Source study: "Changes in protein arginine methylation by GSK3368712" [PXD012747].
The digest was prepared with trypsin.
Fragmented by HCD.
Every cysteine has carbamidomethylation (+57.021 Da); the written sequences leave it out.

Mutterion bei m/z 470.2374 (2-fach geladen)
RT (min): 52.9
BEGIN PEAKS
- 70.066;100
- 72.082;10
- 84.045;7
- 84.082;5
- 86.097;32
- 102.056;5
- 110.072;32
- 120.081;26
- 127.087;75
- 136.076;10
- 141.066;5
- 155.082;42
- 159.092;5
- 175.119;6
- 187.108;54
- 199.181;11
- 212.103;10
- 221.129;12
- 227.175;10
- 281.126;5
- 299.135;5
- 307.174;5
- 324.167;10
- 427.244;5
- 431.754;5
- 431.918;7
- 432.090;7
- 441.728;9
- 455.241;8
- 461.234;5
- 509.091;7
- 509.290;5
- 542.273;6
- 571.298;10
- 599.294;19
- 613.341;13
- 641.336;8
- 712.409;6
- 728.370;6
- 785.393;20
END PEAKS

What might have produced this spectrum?
GPGSGFLHPA
Confidence: 99%

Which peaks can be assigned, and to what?
70.066	imm P
86.097	imm L/I
110.072	imm H
120.081	imm F
127.087	a2
155.082	b2
187.108	y2
212.103	b3
281.126	b4-H2O
299.135	b4
324.167	y3
441.728	y9(2+)
455.241	GFLH internal
461.234	parent-H2O(2+)
641.336	y6
728.370	y7
785.393	y8

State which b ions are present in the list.
b2, b3 and b4.